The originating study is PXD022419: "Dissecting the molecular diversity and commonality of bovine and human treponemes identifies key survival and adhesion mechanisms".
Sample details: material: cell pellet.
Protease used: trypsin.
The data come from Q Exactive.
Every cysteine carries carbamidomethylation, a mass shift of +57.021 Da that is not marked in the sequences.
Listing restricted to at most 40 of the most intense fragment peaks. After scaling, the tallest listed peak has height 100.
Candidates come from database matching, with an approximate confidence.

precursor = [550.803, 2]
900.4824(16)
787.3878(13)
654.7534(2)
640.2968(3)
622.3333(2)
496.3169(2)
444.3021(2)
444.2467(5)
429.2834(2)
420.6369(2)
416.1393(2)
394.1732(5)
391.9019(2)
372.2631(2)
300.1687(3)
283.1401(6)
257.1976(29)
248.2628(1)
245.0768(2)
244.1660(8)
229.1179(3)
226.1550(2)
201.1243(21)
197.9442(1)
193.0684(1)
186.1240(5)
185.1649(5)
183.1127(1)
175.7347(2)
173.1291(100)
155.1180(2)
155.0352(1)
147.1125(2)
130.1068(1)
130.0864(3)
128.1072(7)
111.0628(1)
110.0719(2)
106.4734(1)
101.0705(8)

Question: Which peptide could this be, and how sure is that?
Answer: TVLDENGKPK
Probability correct: 99%

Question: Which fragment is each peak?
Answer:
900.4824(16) y8+
787.3878(13) n/a
654.7534(2) n/a
640.2968(3) n/a
622.3333(2) n/a
496.3169(2) n/a
444.3021(2) n/a
444.2467(5) n/a
429.2834(2) y4+
420.6369(2) n/a
416.1393(2) internal DENG
394.1732(5) n/a
391.9019(2) n/a
372.2631(2) y3+
300.1687(3) internal NGK
283.1401(6) n/a
257.1976(29) n/a
248.2628(1) n/a
245.0768(2) internal DE
244.1660(8) y2+
229.1179(3) internal LD
226.1550(2) y2-H2O+
201.1243(21) b2+
197.9442(1) n/a
193.0684(1) n/a
186.1240(5) internal GK
185.1649(5) n/a
183.1127(1) b2-H2O+
175.7347(2) n/a
173.1291(100) a2+
155.1180(2) n/a
155.0352(1) n/a
147.1125(2) y1+
130.1068(1) n/a
130.0864(3) y1-NH3+
128.1072(7) n/a
111.0628(1) n/a
110.0719(2) n/a
106.4734(1) n/a
101.0705(8) n/a

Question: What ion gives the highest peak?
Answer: Peak at m/z 173.1291, assigned a2+: the first 2 residues (TV), charge 1+, minus CO.

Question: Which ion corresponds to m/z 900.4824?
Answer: The identity of the m/z 900.4824 peak is y8+: the last 8 residues (LDENGKPK), charge 1+.

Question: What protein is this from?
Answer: Solute-binding protein family 5 domain-containing protein (HMPREF9195_01701, A0AA87NNS8, Treponema medium), residues 310 to 319.